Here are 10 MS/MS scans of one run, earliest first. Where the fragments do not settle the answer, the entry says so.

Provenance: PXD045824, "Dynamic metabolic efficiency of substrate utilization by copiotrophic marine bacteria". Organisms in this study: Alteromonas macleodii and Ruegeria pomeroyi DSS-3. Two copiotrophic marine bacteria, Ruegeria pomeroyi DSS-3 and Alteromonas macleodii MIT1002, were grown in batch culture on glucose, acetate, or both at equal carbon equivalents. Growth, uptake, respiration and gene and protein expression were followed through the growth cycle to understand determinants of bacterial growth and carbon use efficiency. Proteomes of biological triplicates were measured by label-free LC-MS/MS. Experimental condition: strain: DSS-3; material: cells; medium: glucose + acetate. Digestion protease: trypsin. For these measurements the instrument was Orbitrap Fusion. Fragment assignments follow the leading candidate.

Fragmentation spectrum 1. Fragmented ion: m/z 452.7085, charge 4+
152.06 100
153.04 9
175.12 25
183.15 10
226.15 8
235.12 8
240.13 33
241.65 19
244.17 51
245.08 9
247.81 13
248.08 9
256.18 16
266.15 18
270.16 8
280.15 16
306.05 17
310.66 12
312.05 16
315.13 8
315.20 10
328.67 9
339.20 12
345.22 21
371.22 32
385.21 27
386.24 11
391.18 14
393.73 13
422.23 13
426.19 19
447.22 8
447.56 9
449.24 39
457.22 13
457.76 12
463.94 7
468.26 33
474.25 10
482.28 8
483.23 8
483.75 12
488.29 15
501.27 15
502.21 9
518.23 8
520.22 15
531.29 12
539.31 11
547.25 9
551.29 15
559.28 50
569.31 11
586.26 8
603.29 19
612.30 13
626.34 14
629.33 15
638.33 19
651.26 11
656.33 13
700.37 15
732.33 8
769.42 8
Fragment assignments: no ion series assigned
Putative peptide: unidentified
Several fragments fit a peptide of similar m/z: RVPDTSAQDAAPK/3 at m/z 452.57, with 244.17 = y2; 256.18 = b2; 315.20 = y3; 386.24 = y4; 468.26 = b4; 501.27 = y5; 569.31 = b5; 629.33 = y6; 656.33 = b6

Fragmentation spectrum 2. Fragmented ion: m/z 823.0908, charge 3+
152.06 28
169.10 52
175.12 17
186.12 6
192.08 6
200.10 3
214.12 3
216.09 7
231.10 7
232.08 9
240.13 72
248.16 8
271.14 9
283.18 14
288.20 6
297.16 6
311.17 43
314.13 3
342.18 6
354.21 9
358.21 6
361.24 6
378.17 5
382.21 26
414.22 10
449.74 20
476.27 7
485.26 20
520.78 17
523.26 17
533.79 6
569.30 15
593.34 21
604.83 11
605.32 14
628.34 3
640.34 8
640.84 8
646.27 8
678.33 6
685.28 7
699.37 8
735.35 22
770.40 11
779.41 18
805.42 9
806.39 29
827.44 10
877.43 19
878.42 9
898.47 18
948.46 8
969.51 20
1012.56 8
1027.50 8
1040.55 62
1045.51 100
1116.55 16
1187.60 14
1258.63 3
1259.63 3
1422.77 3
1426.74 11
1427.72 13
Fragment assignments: 1045.51 = y8; 969.51 = y18-NH3^2+; 523.26 = y8^2+; 1116.55 = y9; 1187.60 = y10; 1027.50 = y8-H2O; 186.12 = a2; 1259.63 = y11 isotope; 214.12 = b2; 1422.77 = b15; 1258.63 = y11
Putative peptide: VNAIDVPTSQALAAAFQELHEDK, low

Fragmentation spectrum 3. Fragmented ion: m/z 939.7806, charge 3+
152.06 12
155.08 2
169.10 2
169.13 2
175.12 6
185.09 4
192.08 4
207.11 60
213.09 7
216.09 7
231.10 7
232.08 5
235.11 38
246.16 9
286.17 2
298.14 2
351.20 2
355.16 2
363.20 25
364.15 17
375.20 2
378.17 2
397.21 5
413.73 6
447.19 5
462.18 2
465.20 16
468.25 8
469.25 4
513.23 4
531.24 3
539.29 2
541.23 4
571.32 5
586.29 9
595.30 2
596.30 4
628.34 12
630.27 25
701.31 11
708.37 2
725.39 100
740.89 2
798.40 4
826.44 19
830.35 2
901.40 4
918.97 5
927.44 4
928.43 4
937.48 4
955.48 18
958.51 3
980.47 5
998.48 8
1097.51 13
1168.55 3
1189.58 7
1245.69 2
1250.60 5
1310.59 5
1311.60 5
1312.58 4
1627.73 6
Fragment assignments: no ion series assigned
Putative peptide: none found

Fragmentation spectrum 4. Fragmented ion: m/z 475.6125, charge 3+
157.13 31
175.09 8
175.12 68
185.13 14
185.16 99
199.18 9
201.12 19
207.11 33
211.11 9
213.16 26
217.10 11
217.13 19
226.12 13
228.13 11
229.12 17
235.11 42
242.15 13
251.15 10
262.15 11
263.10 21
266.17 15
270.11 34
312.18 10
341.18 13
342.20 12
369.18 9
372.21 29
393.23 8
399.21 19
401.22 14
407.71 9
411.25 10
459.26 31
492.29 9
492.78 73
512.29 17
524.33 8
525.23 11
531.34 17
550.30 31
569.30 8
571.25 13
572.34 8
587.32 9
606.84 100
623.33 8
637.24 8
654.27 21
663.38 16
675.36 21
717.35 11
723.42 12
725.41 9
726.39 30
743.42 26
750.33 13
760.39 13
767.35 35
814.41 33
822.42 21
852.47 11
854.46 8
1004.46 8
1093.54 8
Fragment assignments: no ion series assigned
Putative peptide: not identified
Several fragments fit a peptide of similar m/z: MADMLEAHEDHMVFAR/4 at m/z 476.46, with 175.12 = y1; 393.23 = y3; 492.29 = y4; 623.33 = y5; 760.39 = y6; 1004.46 = y8

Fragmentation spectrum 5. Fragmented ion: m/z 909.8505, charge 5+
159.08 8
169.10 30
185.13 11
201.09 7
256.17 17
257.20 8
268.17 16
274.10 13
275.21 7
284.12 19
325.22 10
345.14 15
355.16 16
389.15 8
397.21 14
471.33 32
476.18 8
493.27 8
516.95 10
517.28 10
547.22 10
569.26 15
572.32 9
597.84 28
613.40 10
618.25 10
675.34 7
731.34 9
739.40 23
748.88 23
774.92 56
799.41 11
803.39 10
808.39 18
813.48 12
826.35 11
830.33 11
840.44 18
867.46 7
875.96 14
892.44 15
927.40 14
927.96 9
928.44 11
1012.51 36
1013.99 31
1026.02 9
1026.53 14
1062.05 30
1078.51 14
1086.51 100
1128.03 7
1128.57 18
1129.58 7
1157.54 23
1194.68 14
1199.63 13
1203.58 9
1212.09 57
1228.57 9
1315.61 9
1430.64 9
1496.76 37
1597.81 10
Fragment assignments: no ion series assigned
Putative peptide: unknown
Several fragments fit a peptide of similar m/z: IAAMDSAAPGEGDDDLLR/2 at m/z 908.92, with 185.13 = b2; 256.17 = b3; 731.34 = b8; 803.39 = y7; 1086.51 = y10; 1157.54 = y11; 1228.57 = y12; 1315.61 = y13; 1430.64 = y14

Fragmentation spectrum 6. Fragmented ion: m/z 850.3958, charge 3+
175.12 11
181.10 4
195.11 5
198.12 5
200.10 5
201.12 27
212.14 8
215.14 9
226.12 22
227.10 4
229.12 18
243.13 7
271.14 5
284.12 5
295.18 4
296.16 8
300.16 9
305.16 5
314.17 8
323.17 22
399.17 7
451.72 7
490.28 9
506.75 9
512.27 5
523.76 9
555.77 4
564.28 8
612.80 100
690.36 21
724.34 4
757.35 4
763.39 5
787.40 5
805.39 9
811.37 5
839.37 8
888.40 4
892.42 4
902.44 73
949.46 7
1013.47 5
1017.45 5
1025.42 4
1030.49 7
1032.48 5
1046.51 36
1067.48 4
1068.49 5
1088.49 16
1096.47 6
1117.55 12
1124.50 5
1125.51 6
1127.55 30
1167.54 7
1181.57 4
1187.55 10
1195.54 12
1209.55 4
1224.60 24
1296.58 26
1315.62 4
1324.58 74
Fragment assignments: no ion series assigned
Putative peptide: unassigned
Several fragments fit a peptide of similar m/z: DLAADDRYFGAEPPQPDAEMLAR/3 at m/z 850.06, with 175.12 = y1; 229.12 = b2; 300.16 = b3; 490.28 = y4; 690.36 = y6; 757.35 = b7; 902.44 = y8; 1030.49 = y9; 1067.48 = b9; 1124.50 = b10; 1127.55 = y10; 1195.54 = b11; 1224.60 = y11; 1324.58 = b12

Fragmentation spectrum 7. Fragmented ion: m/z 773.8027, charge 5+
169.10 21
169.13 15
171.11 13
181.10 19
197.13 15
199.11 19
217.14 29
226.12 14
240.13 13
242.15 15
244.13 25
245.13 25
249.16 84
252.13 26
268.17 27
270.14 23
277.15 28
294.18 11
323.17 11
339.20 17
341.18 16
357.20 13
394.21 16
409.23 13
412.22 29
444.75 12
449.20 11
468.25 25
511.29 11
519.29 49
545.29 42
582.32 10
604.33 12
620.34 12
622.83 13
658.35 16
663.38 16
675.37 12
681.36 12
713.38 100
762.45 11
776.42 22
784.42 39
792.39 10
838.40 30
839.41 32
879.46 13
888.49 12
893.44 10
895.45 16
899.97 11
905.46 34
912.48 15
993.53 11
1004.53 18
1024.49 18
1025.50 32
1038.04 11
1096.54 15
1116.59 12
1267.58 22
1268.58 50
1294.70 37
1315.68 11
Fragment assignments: no ion series assigned
Putative peptide: no peptide assigned
Several fragments fit a peptide of similar m/z: MLVQRPIYDQAVETAAEVASK/3 at m/z 773.74, with 245.13 = b2; 604.33 = y6; 675.37 = y7; 776.42 = y8; 905.46 = y9; 1004.53 = y10; 1116.59 = b9; 1315.68 = b11

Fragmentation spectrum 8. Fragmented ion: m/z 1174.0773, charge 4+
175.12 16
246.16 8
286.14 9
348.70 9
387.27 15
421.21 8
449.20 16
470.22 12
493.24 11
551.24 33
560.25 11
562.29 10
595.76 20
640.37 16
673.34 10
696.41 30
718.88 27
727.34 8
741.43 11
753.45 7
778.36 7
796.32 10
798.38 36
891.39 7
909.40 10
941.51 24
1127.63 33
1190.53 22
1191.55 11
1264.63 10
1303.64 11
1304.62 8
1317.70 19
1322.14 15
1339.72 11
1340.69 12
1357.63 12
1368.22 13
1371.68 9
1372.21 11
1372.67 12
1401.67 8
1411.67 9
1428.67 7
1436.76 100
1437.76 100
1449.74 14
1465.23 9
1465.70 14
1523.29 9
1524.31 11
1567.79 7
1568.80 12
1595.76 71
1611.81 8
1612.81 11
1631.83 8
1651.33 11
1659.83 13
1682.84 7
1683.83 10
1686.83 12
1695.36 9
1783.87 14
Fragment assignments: no ion series assigned
Putative peptide: none found

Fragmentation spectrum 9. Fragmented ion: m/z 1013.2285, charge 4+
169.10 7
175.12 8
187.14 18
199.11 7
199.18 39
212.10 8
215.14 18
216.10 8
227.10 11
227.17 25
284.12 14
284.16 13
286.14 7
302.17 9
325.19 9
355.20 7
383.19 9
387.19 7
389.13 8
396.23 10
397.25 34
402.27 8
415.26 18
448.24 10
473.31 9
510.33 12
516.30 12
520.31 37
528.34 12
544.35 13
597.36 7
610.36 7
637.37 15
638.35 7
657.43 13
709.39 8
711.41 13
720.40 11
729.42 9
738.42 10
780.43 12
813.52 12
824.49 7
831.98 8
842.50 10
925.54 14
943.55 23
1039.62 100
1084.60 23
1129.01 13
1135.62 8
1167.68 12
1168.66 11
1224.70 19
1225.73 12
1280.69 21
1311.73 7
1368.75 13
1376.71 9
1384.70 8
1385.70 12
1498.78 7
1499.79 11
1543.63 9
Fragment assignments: no ion series assigned
Putative peptide: no confident match
Several fragments fit a peptide of similar m/z: TISLISGGLTPLANLQTIAGS/2 at m/z 1014.07, with 215.14 = b2; 302.17 = b3; 415.26 = b4; 448.24 = y5; 528.34 = b5; 729.42 = b8; 842.50 = b9; 943.55 = b10; 1084.60 = y11

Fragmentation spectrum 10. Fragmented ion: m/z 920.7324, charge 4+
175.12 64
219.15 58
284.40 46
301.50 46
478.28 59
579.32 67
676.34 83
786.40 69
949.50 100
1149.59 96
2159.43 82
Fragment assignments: 175.12 = y1; 478.28 = b5
Putative peptide: AGHLVAVEDLVVEPARPAGQDSHMALRETEAAIAR, low; or FVAESTLLSQQFVVNPDLTVGAAAAEAGAEITGFVR picked at isotope +1, very low
The evidence is split between these peptides.